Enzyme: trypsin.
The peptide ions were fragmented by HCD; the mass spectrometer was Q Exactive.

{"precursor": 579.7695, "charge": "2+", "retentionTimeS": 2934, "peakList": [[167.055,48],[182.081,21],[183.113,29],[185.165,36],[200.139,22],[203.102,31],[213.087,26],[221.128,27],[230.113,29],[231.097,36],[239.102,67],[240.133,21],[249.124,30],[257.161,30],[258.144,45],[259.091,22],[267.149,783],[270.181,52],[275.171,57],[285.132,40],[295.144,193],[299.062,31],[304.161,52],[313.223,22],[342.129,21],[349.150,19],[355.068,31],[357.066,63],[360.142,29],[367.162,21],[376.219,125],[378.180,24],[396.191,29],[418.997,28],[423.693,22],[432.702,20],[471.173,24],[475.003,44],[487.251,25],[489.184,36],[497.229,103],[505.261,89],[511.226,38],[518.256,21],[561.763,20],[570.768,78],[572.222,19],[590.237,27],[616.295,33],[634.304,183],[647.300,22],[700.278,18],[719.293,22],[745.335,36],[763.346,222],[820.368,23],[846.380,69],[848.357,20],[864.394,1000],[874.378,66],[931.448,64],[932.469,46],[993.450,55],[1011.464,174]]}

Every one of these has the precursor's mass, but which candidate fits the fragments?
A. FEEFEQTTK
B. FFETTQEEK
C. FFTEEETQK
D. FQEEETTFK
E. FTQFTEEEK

(C)

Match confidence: confident, 99%
Assignments: 275.171 y2; 376.219 y3; 505.261 y4; 634.304 y5; 763.346 y6; 864.394 y7; 432.702 y7++; 1011.464 y8; 295.144 b2; 396.191 b3; 257.161 y2-H2O; 258.144 y2-NH3; 487.251 y4-H2O; 616.295 y5-H2O; 745.335 y6-H2O; 846.380 y7-H2O; 423.693 y7-H2O++; 993.450 y8-H2O; 497.229 y8-H2O++; 378.180 b3-H2O; 267.149 a2; 570.768 precursor-H2O++; 203.102 TE-CO internal; 213.087 TE-H2O internal; 221.128 FT-CO internal; 230.113 TQ internal; 231.097 TE internal; 249.124 FT internal; 259.091 EE internal; 342.129 TEE-H2O internal; 360.142 TEE internal; 489.184 TEEE internal